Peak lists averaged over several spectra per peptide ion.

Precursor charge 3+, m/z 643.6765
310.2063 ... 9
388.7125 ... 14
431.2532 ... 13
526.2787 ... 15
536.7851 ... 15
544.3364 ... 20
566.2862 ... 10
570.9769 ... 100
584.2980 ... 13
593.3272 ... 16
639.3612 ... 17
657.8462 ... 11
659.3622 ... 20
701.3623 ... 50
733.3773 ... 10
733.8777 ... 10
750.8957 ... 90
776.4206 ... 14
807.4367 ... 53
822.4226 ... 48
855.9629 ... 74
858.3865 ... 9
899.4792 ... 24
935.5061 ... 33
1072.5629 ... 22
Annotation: int PLV = 310.2063, y4 = 431.2532, int PLVSE = 526.2787, y9^2 = 536.7851, y5 = 544.3364, y15^3 = 570.9769, y10^2 = 593.3272, int PLVSEL = 639.3612, y11^2 = 657.8462, y6 = 659.3622, y12^2 = 701.3623, y13^2 = 750.8957, y14^2 = 807.4367, y7 = 822.4226, y15^2 = 855.9629, y16^2 = 899.4792, y8 = 935.5061, y9 = 1072.5629
Best match: MSPLVSELHLYDIANVK (99%)
Modifications: none
Formula: C87H141N21O26S
Intensity explained: 89%
Stretches of unproven order: A14-K17

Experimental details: Species of origin: Zea mays. The method of fragmentation was CID.